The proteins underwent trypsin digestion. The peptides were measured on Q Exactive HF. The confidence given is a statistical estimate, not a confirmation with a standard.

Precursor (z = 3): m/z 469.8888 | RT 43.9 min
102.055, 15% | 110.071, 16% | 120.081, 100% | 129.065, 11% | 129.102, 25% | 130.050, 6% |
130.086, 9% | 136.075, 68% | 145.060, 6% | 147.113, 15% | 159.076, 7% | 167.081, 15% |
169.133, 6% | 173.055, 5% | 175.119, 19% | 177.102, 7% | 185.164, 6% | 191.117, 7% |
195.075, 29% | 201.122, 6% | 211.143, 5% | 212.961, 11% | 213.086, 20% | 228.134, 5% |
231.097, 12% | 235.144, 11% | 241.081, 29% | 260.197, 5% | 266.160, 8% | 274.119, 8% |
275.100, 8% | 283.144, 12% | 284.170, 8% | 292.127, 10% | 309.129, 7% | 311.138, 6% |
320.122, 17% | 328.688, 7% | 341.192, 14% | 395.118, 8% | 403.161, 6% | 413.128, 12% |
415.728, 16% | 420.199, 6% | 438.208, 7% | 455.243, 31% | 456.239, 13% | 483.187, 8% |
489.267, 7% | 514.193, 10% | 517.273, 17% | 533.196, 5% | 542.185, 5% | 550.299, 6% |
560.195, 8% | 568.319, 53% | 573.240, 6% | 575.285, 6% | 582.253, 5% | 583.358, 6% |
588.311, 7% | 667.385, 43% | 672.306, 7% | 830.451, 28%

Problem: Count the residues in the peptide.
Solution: 12 residues long.

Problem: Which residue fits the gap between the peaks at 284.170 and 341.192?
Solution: The gap equals 57.022 and corresponds to glycine (G), which has a residue mass of 57.021.

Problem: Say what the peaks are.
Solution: y1 +K (147.113), y2 +H (284.170), y3 +G (341.192), y5 +IN (568.319), y6 +V (667.385), y7 +Y (830.451), y7++ (415.728), y8++ +F (489.267), y10++ +DG (575.285), y1-H2O (129.102), y1-NH3 (130.086), y2-H2O (266.160), y4-NH3 (438.208), b2-H2O (241.081), b4-H2O (413.128), b5-H2O (560.195), a1 (102.055), a2 (231.097), int DG-CO (145.060), int DG (173.055), int IN (228.134), int FY-CO (283.144), int NGH (309.129), int FY (311.138), int DGF (320.122), int DGFY (483.187), H immonium (110.071), F immonium (120.081), Y immonium (136.075)

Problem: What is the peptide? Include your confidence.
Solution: EEDGFYVINGHK
Posterior probability: 0.99